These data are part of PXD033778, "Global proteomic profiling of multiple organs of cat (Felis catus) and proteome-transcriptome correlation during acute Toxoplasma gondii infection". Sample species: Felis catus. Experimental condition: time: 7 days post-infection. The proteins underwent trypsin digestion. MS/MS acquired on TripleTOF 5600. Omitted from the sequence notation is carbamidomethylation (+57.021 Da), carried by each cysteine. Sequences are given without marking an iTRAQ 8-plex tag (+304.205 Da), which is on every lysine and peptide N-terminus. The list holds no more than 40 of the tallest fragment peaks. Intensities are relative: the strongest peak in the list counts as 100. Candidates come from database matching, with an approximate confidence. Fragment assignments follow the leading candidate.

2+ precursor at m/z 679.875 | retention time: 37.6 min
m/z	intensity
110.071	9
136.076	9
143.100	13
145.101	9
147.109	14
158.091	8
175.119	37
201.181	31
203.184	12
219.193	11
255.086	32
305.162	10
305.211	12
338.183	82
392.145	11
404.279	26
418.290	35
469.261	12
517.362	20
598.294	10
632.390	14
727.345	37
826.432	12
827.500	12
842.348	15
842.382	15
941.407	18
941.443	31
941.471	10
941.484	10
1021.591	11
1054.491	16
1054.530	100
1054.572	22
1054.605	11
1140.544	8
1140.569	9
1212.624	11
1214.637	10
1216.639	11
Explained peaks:
- y1-NH3, 158.091
- y1, 175.119
- y2-NH3, 305.162
- tag ion, 305.211
- b1, 418.290
- y3, 469.261
- b2, 517.362
- y4, 598.294
- b3, 632.390
- y5, 727.345
- y6, 842.382
- y7, 941.443
Match: LVDEEFFR (probable, 90%)
Theoretical neutral mass: 1357.7185 Da | Cleavages seen: 6 of 7 | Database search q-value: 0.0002 | From protein: Microtubule associated protein 1S (MAP1S, A0ABI8ASN9) | Protein positions: 967-974 | Protein's organism: Felis catus | Measured neutral mass: 1357.735 Da | Residues the ladder does not order: none